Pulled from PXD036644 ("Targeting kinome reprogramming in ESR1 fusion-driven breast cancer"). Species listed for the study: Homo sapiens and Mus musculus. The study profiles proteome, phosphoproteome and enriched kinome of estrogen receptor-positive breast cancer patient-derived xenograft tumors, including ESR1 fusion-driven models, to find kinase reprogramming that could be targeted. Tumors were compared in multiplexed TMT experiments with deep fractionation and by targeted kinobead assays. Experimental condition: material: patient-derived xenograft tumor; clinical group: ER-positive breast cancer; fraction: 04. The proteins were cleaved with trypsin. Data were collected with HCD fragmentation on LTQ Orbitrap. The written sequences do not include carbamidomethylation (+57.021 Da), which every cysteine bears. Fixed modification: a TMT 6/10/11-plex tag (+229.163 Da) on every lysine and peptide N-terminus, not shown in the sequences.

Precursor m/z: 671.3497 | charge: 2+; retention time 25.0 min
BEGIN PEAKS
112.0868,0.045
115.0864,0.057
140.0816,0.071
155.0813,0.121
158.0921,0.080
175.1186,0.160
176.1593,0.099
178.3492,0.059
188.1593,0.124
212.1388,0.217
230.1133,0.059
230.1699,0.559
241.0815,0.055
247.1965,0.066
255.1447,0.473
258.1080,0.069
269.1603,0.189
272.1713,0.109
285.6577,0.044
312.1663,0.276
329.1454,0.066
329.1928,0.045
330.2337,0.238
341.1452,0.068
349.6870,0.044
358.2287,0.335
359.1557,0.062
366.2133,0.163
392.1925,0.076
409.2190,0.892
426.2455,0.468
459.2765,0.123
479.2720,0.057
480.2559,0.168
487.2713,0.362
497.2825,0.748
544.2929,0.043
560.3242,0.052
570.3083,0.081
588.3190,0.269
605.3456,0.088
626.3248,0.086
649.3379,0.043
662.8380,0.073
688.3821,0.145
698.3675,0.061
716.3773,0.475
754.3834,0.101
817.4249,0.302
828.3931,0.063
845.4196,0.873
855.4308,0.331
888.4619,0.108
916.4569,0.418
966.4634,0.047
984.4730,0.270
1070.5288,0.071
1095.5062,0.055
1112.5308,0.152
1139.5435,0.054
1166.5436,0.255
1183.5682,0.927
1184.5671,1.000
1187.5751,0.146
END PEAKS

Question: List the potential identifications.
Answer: QETQEAPGPR
Probability correct: 99%
Lower-ranked matches: none close

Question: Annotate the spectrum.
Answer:
ion	m/z
y1 +R	175.1186
y2 +P	272.1713
y3 +G	329.1928
y4 +P	426.2455
y5 +A	497.2825
y6 +E	626.3248
y7 +Q	754.3834
y8 +T	855.4308
y9 +E	984.4730
b1 +Q	358.2287
b2 +E	487.2713
b3 +T	588.3190
b4 +Q	716.3773
b5 +E	845.4196
b6 +A	916.4569
b8 +PG	1070.5288
y1-NH3	158.0921
y2-NH3	255.1447
y3-NH3	312.1663
y4-NH3	409.2190
y5-NH3	480.2559
y9-H2O	966.4634
b3-H2O	570.3083
b4-H2O	698.3675
b5-NH3	828.3931
a1	330.2337
a2	459.2765
a3	560.3242
a4	688.3821
a5	817.4249
a6	888.4619
p-NH3^2	662.8380
int(PG)	155.0813
int(TQ)	230.1133
int(QE)	258.1080
int(QEA)	329.1454
int(ETQ-H2O)	341.1452
int(ETQ)	359.1557
imm. R-NH3	112.0868
whole tag	230.1699

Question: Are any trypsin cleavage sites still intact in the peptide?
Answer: None.

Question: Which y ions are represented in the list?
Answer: y1, y2, y3, y4, y5, y6, y7, y8 and y9.

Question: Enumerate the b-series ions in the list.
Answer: b1, b2, b3, b4, b5, b6 and b8.